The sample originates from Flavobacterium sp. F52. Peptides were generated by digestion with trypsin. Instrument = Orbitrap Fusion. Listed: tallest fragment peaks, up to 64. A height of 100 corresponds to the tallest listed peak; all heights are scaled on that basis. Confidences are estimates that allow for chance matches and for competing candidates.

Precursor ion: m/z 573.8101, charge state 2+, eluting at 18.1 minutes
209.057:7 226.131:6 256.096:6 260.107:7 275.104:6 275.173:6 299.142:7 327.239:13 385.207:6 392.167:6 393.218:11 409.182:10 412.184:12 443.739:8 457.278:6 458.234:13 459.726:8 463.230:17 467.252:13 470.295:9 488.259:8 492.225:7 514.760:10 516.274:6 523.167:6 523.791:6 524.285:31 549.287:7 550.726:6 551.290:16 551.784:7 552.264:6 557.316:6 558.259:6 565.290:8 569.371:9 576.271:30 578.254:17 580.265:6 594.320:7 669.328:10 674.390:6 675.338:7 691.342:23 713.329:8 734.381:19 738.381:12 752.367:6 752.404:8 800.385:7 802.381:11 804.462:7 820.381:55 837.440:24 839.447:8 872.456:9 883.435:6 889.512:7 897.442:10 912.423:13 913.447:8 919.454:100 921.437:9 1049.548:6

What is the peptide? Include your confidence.
VKVEIDGMQK, confident

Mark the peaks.
275.173: y2; 327.239: b3; 463.230: y4; 470.295: internal-KVEI; 524.285: y9²⁺; 565.290: prec-NH3²⁺; 569.371: b5; 578.254: y5; 691.342: y6; 802.381: y7-H2O; 820.381: y7; 872.456: b8; 919.454: y8